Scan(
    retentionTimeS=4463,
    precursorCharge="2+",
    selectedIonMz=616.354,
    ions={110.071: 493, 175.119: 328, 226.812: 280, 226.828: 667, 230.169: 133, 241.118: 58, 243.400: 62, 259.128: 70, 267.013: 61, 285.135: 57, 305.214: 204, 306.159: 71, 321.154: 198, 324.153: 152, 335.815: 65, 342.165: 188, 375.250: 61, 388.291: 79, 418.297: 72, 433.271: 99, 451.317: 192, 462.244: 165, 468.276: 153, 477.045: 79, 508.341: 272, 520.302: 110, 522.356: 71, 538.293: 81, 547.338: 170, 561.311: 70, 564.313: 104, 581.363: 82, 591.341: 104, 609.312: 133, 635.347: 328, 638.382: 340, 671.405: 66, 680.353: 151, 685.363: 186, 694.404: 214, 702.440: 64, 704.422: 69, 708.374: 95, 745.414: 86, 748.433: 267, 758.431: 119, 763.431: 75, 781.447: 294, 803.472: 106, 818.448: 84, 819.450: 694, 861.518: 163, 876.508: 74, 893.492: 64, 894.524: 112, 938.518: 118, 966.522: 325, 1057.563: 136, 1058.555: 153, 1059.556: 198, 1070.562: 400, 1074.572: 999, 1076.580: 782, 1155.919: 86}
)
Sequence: [TMTpro]-LEFSIYR
Assignment confidence: very likely, 90%
Next best: none
Backbone bonds with an ion: 6 of 6
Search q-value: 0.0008
Precursor neutral mass: 1230.693 Da
Residues whose order the peaks leave open: none
Peak labels: 175.119 is y1, 781.447 is b4, 694.404 is b3, 305.214 is whole tag, 321.154 is y2-NH3, 685.363 is y5, 547.338 is b2, 894.524 is b5, 538.293 is y4, 763.431 is b4-H2O, 876.508 is b5-H2O, 418.297 is b1
Further peaks fit a co-eluting peptide: [TMTpro]-YIGVSNETAFGVMR, 3+, precursor 616.66. Ions: 306.159 is y2, 462.244 is y4, 581.363 is b2, 609.312 is y5, 638.382 is b3, 680.353 is y6, 938.518 is b6

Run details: Proteins were proteolysed with trypsin. MS used: Orbitrap Fusion Lumos.